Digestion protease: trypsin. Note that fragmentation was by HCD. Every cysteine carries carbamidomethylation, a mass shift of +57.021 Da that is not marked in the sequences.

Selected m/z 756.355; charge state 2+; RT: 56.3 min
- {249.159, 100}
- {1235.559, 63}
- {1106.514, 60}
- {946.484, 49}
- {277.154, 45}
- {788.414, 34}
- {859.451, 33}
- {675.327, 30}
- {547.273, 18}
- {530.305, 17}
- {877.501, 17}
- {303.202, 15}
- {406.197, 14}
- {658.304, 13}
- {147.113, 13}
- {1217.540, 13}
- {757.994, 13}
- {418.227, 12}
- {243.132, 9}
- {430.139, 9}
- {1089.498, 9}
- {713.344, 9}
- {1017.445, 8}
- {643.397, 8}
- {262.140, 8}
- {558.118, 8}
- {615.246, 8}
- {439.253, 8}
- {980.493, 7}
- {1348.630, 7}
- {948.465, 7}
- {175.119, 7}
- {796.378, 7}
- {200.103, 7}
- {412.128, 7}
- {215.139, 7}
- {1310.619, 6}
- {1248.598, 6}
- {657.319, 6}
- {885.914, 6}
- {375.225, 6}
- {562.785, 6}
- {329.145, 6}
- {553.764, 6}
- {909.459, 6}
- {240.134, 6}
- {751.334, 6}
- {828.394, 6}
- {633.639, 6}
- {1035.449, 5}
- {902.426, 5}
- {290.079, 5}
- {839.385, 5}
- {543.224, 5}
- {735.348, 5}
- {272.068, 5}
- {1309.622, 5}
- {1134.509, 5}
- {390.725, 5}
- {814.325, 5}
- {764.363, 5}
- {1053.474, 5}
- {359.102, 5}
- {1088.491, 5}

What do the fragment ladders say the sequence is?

The precursor sits at m/z 756.355 with charge 2+, so the neutral mass is 1510.695 Da.

y series, C-terminal residue first, counted from water plus a proton (19.018):
y1 147.113: +128.095 = K
y? 303.202: +156.089 = a mass that would fit R, or G + V
y? 418.227: +115.025 = D
y? 547.273: +129.046 = a gap consistent with E
y? 675.327: +128.054 = Q
y? 788.414: +113.087 = L/I
y? 859.451: +71.037 = A
y? 946.484: +87.033 = S
y? 1106.514: +160.030 = C(+57.02)
y? 1235.559: +129.045 = E
y? 1348.630: +113.071 = L/I
Difference between MH+ and the last y ion: 163.07 = Y

From the N-terminus, the b series, with one proton (1.007) as its origin:
b2 277.154: +276.147 = a mass that would fit L/I + Y
b3 406.197: +129.043 = E

These steps get as far as YLECSALQ[gap 129.046]D[gap 156.089]K, leaving the gaps open. L = Leu or Ile.

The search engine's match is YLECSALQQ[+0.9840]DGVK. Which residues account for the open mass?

Gap 129.046 -> Q[+0.9840] (129.043)
Gap 156.089 -> GV (156.090)
Peptide mass: 1510.697 Da (calculated).

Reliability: 99%
Identified fragments:
249.159 → a2
1235.559 → y11
1106.514 → y10
946.484 → y9
277.154 → b2
788.414 → y7
859.451 → y8
675.327 → y6
547.273 → y5
303.202 → y3
406.197 → b3
658.304 → y6-NH3
147.113 → y1
1217.540 → y11-H2O
418.227 → y4
243.132 → int(LE)
1348.630 → y12
215.139 → int(LE-CO)
657.319 → y6-H2O
553.764 → y10²⁺
290.079 → int(EC)
272.068 → int(EC-H2O)